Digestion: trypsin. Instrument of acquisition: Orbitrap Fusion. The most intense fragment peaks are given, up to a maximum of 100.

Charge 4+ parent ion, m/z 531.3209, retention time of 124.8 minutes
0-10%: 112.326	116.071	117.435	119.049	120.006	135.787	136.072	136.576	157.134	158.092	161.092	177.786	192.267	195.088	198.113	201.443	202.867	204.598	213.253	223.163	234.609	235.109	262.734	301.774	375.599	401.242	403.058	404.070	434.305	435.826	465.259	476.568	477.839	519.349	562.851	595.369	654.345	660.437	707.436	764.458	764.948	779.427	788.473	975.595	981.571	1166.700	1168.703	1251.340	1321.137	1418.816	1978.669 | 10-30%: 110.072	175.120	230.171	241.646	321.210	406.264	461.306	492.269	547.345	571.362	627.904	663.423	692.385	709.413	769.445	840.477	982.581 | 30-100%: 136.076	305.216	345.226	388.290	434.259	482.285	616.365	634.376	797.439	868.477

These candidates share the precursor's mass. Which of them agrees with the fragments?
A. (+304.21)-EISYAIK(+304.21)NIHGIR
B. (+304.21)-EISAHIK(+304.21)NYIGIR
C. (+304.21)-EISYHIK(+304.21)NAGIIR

(+304.21)-EISYAIK(+304.21)NIHGIR, listed as A. b and y ion matches: 17 for A, 6 for B and 7 for C.

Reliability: 99%
Fragment annotation: 175.120 (y1); 345.226 (y3); 482.285 (y4); 241.646 (y4++); 595.369 (y5); 709.413 (y6); 571.362 (y7++); 627.904 (y8++); 663.423 (y9++); 788.473 (y11++); 434.259 (b1); 547.345 (b2); 634.376 (b3); 797.439 (b4); 868.477 (b5); 707.436 (b7++); 764.458 (b8++); 158.092 (y1-NH3); 465.259 (y4-NH3); 692.385 (y6-NH3); 562.851 (y7-NH3++); 616.365 (b3-H2O); 779.427 (b4-H2O); 406.264 (a1); 519.349 (a2); 769.445 (a4); 840.477 (a5); 195.088 (int HG); 235.109 (int YA); 660.437 (int IK(+304.21)N); 110.072 (imm. H); 136.076 (imm. Y); 305.216 (cleaved tag)